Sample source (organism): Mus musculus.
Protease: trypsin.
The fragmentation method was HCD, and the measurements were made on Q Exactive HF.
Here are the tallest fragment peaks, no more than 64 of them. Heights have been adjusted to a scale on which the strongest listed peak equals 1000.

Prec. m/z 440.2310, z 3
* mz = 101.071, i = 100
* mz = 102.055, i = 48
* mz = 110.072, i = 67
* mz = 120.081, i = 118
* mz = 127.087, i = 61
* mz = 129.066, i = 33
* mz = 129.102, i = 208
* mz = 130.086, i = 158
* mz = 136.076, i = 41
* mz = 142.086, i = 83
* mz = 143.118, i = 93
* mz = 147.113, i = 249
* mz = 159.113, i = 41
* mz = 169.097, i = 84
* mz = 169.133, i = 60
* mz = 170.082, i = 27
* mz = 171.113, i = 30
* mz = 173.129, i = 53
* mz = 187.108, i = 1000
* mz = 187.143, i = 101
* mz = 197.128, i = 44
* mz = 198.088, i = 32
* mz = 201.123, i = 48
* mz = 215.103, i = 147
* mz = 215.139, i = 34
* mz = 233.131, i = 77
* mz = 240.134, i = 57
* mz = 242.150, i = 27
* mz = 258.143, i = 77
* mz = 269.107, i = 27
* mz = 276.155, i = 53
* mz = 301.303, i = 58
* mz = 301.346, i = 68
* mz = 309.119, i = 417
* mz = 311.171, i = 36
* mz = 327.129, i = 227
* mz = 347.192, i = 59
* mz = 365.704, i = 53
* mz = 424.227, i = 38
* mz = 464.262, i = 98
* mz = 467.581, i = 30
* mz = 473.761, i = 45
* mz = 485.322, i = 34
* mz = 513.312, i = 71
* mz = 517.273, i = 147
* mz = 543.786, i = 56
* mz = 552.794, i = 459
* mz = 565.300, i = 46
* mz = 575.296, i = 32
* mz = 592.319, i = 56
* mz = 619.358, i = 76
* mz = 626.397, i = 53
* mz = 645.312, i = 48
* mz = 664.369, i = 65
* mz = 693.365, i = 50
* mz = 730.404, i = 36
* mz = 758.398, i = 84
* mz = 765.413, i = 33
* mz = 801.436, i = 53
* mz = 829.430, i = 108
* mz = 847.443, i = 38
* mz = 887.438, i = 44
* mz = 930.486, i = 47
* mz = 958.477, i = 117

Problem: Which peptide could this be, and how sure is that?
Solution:
* DVASVCRQLAEK (near certain)

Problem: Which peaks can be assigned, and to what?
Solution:
m/z 101.07: immonium Q
m/z 102.06: immonium E
m/z 129.10: y1-H2O
m/z 130.09: y1-NH3
m/z 143.12: int. VA-CO
m/z 147.11: y1
m/z 171.11: int. VA
m/z 187.11: a2
m/z 215.10: b2
m/z 242.15: int. QL
m/z 258.14: a3
m/z 276.16: y2
m/z 347.19: y3
m/z 424.23: y7²⁺
m/z 473.76: y8²⁺
m/z 517.27: y9²⁺
m/z 543.79: y10-H2O²⁺
m/z 552.79: y10²⁺
m/z 829.43: y7-H2O
m/z 847.44: y7

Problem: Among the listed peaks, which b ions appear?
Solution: b2.